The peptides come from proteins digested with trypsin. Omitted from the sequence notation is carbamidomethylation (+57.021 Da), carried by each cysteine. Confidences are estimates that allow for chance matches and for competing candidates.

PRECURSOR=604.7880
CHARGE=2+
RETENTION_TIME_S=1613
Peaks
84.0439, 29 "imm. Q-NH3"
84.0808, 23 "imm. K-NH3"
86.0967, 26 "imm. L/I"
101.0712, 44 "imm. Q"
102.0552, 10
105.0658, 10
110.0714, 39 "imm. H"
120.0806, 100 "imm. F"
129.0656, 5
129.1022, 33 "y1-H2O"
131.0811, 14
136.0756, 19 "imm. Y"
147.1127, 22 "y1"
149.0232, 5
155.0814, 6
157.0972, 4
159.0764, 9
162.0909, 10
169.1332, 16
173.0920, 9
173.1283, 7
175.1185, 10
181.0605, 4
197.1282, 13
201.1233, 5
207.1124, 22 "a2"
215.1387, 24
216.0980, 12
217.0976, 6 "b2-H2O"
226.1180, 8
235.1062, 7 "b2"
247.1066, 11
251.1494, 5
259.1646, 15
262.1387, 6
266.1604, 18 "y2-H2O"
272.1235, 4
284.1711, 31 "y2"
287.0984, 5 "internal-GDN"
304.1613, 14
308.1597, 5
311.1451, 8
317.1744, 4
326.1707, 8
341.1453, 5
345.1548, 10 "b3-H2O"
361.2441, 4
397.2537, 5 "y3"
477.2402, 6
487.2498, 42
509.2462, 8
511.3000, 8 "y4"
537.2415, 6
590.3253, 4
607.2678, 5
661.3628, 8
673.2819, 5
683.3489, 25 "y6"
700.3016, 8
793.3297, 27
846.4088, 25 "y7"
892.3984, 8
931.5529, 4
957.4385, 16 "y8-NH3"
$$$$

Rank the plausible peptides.
FSQYGDNLHK - very high, 99%

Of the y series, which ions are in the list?
y1, y2, y3, y4, y6 and y7.

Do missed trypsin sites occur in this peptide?
None.